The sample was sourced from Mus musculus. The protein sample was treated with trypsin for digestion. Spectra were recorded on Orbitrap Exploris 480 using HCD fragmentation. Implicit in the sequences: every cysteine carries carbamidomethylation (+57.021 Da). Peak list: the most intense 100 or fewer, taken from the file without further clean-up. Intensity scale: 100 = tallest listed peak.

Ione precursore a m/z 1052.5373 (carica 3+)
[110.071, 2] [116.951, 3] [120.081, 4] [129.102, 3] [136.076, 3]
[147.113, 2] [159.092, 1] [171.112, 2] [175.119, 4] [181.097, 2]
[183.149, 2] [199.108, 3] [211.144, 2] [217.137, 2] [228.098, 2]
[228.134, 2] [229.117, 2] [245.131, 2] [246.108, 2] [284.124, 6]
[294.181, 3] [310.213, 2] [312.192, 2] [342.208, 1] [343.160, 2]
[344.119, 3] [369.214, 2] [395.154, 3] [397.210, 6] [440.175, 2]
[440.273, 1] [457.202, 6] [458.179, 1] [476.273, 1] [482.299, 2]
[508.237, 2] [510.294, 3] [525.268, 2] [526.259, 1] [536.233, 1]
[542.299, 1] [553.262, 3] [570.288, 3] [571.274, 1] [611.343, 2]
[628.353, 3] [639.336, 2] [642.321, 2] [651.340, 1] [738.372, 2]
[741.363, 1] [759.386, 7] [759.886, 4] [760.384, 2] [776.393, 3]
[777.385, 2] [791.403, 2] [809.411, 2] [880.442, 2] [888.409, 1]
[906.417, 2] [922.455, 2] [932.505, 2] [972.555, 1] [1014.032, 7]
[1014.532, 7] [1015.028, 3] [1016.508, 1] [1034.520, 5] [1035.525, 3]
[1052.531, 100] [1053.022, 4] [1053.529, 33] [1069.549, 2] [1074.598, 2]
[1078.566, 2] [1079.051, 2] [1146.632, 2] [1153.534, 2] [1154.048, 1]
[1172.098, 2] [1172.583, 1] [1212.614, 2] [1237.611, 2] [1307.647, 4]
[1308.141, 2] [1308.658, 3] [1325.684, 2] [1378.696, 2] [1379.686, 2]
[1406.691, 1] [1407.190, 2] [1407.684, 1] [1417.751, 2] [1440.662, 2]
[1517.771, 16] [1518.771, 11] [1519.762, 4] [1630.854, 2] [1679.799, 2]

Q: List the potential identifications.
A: INNDLLMWEPADLLPTSSAAARPPGSSGFK
Certainty: 90%

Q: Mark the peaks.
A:
immonium F	120.08
y1-H2O	129.10
y1	147.11
immonium W	159.09
int. SSA-H2O	228.10
b2	228.13
int. SSA	246.11
int. PAD	284.12
y2	294.18
int. LPT	312.19
int. NDL	343.16
int. NND	344.12
int. PADL	397.21
b4-NH3	440.18
b4	457.20
y5-NH3	508.24
int. PADLL	510.29
y5	525.27
b5-NH3	553.26
b5	570.29
y14-H2O++	651.34
y16++	759.39
y16++ M+1	759.89
y16++ M+2	760.38
y8	776.39
y21++	1014.03
y21++ M+1	1014.53
y21++ M+2	1015.03
precursor+++	1052.53
y22-H2O++	1069.55
b25-NH3++	1307.65
b25-NH3++ M+1	1308.14
y16	1517.77
y16 M+1	1518.77
y16 M+2	1519.76
y17	1630.85

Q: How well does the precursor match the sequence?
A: Theory gives m/z 1052.5325; the error is then +4.5 ppm.

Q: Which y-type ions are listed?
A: y1, y2, y5, y8, y16, y17 and y21.